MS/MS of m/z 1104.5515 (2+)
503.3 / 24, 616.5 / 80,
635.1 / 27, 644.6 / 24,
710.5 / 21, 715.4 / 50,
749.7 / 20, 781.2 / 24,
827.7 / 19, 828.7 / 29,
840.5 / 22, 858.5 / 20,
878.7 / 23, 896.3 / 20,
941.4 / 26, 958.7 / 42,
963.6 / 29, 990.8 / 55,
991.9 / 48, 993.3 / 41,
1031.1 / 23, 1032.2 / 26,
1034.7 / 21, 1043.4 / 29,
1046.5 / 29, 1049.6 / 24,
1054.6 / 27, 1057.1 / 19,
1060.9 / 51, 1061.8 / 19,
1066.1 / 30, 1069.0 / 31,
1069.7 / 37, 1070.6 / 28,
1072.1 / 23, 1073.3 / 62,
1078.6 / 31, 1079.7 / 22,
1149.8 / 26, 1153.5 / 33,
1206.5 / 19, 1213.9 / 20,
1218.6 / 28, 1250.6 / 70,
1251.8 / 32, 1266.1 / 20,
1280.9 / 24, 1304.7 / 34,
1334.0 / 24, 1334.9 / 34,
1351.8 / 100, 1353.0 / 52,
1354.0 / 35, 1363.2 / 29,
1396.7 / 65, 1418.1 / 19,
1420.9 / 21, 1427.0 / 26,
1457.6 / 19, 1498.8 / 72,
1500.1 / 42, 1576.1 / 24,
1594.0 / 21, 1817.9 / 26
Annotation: y4 503.3; y5 616.5; y6 715.4; y7 828.7; y9 1078.6; y11 1250.6; y12 1351.8; y13 1498.8; y16 1817.9; b6 710.5; b8 958.7; b7-NH3 840.5; b8-NH3 941.4; y9 M+1 1079.7; y12 M+1 1353.0
Leading candidate: NLYGDFFTGDSYLVLNTIR
ID confidence: confident
Monoisotopic mass: 2207.0899 Da; Precursor mass error: -0.7 ppm; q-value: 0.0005; Protein's organism: Gallus gallus; Measured neutral mass: 2207.088 Da

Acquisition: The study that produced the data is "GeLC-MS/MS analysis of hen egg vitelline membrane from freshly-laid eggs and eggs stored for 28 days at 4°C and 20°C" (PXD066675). The sample comes from Gallus gallus. The sample: strain: Lohmann Tradition laying hens; material: egg vitelline membrane; time: 28 days storage; treatment: storage at 4 °C. Protein digestion was performed with trypsin. What were the spectra measured on? LTQ Orbitrap Velos. Fragments were measured at unit resolution, so match them within 0.5 m/z.